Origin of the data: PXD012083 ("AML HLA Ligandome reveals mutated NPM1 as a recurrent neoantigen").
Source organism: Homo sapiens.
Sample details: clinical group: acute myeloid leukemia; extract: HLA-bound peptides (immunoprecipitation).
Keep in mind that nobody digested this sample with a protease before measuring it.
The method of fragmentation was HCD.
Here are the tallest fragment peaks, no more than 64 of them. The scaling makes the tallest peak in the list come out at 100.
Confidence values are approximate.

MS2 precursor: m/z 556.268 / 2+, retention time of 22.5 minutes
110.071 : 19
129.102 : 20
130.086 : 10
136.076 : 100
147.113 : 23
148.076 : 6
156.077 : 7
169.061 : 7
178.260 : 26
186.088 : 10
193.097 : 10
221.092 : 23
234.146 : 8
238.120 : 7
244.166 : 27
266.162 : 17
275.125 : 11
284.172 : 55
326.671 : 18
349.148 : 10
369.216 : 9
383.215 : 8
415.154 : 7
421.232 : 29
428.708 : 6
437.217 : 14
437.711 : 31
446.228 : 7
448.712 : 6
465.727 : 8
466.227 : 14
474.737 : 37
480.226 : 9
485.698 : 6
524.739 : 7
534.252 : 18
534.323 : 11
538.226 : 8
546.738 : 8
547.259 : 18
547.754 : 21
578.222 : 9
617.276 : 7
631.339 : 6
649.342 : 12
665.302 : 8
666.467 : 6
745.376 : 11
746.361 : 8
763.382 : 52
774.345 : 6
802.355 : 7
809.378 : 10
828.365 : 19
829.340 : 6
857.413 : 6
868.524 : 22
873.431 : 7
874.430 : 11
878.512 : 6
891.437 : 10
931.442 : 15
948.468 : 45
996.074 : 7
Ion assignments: immonium H at 110.071, y(1)-H2O at 129.102, y(1)-NH3 at 130.086, immonium Y at 136.076, y(1) at 147.113, internal GQ at 186.088, a(2) at 193.097, b(2) at 221.092, y(2)-H2O at 266.162, internal HH at 275.125, y(2) at 284.172, b(3) at 349.148, internal GQND at 415.154, y(3) at 421.232, y(7)-H2O++ at 437.217, y(7)-NH3++ at 437.711, y(7)++ at 446.228, y(8)-H2O++ at 465.727, y(8)-NH3++ at 466.227, y(8)++ at 474.737, precursor-H2O++ at 547.259, precursor-NH3++ at 547.754, b(5) at 578.222, y(5)-H2O at 631.339, y(5) at 649.342, y(6)-H2O at 745.376, y(6)-NH3 at 746.361, y(6) at 763.382, b(7) at 828.365, y(7)-H2O at 873.431, y(7) at 891.437, y(8)-NH3 at 931.442, y(8) at 948.468
Candidate sequences:
1. YGQNDIHHK (99%)
Theoretical neutral mass: 1110.5207 Da; Matched intensity: 69%; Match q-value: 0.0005; Source protein: Ras GTPase-activating protein-binding protein 2 (G3BP2, Q9UN86); Order taken from the database: none